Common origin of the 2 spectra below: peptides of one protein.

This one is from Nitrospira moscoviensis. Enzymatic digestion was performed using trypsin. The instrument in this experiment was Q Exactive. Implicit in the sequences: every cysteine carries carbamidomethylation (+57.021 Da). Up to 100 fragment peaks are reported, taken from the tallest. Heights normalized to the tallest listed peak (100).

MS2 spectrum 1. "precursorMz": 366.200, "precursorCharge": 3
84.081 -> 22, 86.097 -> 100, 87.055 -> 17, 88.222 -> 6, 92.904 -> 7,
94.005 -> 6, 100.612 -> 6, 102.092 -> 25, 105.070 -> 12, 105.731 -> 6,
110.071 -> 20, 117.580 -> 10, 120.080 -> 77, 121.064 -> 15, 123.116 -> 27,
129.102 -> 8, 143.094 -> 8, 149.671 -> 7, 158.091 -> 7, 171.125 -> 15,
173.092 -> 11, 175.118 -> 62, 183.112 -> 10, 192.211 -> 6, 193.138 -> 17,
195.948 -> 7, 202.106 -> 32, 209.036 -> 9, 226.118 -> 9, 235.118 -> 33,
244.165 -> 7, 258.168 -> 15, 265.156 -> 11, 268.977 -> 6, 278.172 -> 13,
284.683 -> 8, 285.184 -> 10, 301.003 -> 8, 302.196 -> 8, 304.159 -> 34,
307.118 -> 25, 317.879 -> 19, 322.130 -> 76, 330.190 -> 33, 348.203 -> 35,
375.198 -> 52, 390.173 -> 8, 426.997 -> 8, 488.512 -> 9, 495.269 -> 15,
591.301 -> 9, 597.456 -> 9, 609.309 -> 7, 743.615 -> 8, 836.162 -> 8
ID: HPLFNLAER
How sure: 0.99
Could also be: none in contention
Fragment assignments:
mz,ion
175.118,y1
304.159,y2
375.198,y3
235.118,b2
348.203,b3
495.269,b4
609.309,b5
158.091,y1-NH3
330.190,b3-H2O
591.301,b5-H2O
86.097,imm. L/I
87.055,imm. N
110.071,imm. H
120.080,imm. F

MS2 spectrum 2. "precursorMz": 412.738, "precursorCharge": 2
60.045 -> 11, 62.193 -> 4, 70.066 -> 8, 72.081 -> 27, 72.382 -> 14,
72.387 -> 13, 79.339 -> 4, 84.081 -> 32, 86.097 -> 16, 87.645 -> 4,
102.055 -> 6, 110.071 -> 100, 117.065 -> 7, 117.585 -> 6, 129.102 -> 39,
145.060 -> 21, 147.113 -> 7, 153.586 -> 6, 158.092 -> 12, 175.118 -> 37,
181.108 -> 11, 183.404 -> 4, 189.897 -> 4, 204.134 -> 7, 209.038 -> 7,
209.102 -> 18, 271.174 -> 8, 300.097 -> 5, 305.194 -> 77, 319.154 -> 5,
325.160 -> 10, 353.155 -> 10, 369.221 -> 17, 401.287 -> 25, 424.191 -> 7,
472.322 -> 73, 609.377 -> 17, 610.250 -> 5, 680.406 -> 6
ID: SGAHAIIR
How sure: 0.99
Could also be: none in contention
Fragment assignments:
mz,ion
175.118,y1
401.287,y3
472.322,y4
609.377,y5
305.194,y5²⁺
369.221,y7²⁺
145.060,b2
353.155,b4
424.191,b5
158.092,y1-NH3
271.174,y2-NH3
60.045,a1
117.065,a2
325.160,a4
181.108,int AH-CO
209.102,int AH
86.097,imm. L/I
110.071,imm. H

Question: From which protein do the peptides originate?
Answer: Phosphopantetheine adenylyltransferase (coaD, A0A0K2GC93).

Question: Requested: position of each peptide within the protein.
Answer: HPLFNLAER (42-50), SGAHAIIR (80-87).

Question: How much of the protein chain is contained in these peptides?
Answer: The peptides include 17 of the 162 residues of the protein (10%).